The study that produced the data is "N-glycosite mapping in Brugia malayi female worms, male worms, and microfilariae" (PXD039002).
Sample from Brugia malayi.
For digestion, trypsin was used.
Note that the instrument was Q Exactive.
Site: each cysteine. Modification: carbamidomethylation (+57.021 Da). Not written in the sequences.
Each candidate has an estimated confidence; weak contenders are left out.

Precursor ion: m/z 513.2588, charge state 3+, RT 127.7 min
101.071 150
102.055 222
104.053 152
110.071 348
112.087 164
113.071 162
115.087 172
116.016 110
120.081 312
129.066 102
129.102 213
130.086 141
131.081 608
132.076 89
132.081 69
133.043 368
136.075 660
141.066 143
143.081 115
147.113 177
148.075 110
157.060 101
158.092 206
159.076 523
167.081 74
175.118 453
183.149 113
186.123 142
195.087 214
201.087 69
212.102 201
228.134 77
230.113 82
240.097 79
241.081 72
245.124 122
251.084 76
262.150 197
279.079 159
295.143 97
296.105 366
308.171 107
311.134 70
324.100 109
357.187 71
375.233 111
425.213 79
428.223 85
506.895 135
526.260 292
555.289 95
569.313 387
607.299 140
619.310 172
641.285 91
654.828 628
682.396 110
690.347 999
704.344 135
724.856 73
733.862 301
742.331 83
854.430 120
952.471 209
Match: ASAAERPLTDTYSR
Confidence: confident, 99%
Calculated monoisotopic mass: 1536.7532 Da | Cleavages seen: 11 of 13 | Residues whose order the peaks leave open: E5-R6, P7-L8
Assigned peaks: 690.347 y(12)^2, 136.075 immonium Y, 654.828 y(11)^2, 131.081 a(2), 159.076 b(2), 175.118 y(1), 733.862 y(13)^2, 526.260 y(4), 102.055 immonium E, 952.471 y(8), 158.092 y(1)-NH3, 212.102 b(3)-H2O, 262.150 y(2), 115.087 internal AA-CO, 619.310 y(10)^2, 112.087 immonium R-NH3, 141.066 b(2)-H2O, 245.124 y(2)-NH3, 143.081 internal AA, 641.285 y(5), 428.223 internal AAER, 742.331 y(6), 230.113 b(3), 425.213 y(3), 724.856 y(13)-H2O^2, 357.187 internal AER, 201.087 internal AE